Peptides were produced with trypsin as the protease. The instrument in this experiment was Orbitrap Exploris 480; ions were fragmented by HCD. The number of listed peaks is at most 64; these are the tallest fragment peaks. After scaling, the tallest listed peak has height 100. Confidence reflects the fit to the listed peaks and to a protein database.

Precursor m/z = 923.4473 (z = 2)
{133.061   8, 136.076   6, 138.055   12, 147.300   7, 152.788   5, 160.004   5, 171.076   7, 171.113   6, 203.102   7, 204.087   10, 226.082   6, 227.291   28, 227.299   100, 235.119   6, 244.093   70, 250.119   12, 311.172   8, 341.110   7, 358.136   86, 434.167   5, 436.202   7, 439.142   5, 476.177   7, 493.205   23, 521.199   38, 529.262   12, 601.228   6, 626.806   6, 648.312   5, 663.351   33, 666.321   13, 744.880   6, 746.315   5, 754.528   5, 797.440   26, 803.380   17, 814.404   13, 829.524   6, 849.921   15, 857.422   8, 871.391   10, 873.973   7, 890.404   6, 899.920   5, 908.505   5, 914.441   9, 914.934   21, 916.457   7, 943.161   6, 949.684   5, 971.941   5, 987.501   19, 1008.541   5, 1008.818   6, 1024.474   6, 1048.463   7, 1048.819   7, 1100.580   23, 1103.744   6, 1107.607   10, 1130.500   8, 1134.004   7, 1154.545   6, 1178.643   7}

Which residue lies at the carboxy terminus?
Glutamate, symbol E.

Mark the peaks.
[(529.26, "y5+"), (666.32, "y6+"), (803.38, "y7+"), (916.46, "y8+"), (987.50, "y9+"), (1100.58, "y10+"), (663.35, "y13++"), (744.88, "y14++"), (244.09, "b2+"), (358.14, "b3+"), (521.20, "b4+"), (746.32, "b7+"), (814.40, "b15++"), (849.92, "b16++"), (648.31, "y6-H2O+"), (857.42, "y16-NH3++"), (226.08, "b2-H2O+"), (341.11, "b3-NH3+"), (601.23, "b5-NH3+"), (493.21, "a4+"), (914.44, "parent-H2O++"), (914.93, "parent-NH3++"), (171.11, "internal-VA"), (235.12, "internal-HP"), (311.17, "internal-PNV"), (136.08, "Imm-Y")]

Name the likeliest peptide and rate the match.
DQNYPGAIAIHHPNVAE
Match confidence: 99%

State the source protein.
Protease 1 (P15636, Achromobacter lyticus), residues 343 to 359.

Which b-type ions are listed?
b2, b3, b4, b7, b15 and b16.

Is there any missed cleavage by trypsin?
No, none.